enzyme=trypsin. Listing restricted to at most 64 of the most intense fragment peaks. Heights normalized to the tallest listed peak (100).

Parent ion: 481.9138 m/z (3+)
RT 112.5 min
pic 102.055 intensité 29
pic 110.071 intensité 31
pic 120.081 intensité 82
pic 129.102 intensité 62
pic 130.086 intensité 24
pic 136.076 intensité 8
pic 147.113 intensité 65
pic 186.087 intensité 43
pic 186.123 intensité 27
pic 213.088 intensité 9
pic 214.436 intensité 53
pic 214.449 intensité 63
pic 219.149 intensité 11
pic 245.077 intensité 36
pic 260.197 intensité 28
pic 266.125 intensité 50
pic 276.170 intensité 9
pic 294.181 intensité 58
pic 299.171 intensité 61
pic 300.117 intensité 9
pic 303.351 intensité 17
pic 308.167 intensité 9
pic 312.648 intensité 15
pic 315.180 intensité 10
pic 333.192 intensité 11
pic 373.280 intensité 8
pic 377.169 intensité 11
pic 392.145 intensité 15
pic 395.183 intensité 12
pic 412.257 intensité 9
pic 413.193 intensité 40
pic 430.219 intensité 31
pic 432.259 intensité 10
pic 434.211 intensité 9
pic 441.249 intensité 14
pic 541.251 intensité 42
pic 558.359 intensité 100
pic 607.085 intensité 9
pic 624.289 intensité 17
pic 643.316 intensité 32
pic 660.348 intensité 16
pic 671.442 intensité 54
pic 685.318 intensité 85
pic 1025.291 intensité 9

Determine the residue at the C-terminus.
Lysine, i.e. K.

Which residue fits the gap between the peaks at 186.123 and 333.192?
The spacing comes out at 147.069. That corresponds to phenylalanine (F), residue mass 147.068.

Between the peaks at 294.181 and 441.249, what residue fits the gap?
The residue matching the gap of 147.068 is phenylalanine (F), residue mass 147.068.

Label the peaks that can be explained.
mz,ion
147.113,y(1)
294.181,y(2)
441.249,y(3)
685.318,y(5)
186.123,b(2)
333.192,b(3)
432.259,b(4)
660.348,b(6)
129.102,y(1)-H2O
130.086,y(1)-NH3
276.170,y(2)-H2O
315.180,b(3)-H2O
643.316,b(6)-NH3
392.145,internal DEF
102.055,imm E
120.081,imm F

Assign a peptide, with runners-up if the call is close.
  GKFVNNVDEFFK (very high)
Probably co-isolated: HQFQTEIGQLLK (3+), giving y(2) 260.197, b(2) 266.125, y(3) 373.280, b(3) 413.193, b(4) 541.251, y(5) 558.359, y(6) 671.442